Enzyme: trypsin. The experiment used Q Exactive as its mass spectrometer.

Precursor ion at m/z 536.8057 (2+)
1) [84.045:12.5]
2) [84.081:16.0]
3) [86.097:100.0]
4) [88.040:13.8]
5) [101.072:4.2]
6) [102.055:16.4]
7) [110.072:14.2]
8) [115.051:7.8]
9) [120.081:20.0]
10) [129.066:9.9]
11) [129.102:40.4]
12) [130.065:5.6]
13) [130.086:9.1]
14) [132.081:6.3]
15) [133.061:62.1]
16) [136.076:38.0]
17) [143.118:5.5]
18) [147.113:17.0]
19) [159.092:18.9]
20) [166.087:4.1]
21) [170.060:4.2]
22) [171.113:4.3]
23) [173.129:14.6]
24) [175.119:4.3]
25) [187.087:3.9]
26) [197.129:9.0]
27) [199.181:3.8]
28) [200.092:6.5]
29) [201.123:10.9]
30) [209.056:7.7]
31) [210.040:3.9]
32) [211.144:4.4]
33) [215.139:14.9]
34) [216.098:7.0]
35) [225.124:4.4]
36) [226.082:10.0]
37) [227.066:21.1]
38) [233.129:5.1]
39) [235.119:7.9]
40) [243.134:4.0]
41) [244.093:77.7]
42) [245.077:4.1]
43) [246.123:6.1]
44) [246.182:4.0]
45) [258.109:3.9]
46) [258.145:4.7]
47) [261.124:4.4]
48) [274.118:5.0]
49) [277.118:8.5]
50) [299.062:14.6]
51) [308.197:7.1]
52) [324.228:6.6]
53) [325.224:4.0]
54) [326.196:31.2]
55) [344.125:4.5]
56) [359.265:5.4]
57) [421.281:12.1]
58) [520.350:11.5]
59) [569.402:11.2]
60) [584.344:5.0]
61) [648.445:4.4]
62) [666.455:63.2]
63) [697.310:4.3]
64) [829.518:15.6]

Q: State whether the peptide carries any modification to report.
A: No modifications to list.

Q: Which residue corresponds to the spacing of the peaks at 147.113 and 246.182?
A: The step is 99.069; valine (V) has residue mass 99.068 and matches it.

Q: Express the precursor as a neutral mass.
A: By the relation M = (m/z − 1.00728) × 2, M is 1071.597 Da.

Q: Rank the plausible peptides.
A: DQYPPLLVK
How sure: 99%

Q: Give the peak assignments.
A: 84.045 imm. Q-NH3 | 84.081 imm. K-NH3 | 86.097 imm. L/I | 88.040 a_1 | 101.072 imm. Q | 129.102 y_1-H2O | 130.086 y_1-NH3 | 136.076 imm. Y | 147.113 y_1 | 211.144 PL internal | 216.098 a_2 | 226.082 b_2-H2O | 227.066 b_2-NH3 | 233.129 YP-CO internal | 244.093 b_2 | 246.182 y_2 | 261.124 YP internal | 308.197 PPL internal | 324.228 PLL internal | 359.265 y_3 | 421.281 PPLL internal | 520.350 PPLLV internal | 569.402 y_5 | 666.455 y_6 | 829.518 y_7

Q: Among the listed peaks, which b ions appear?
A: b2.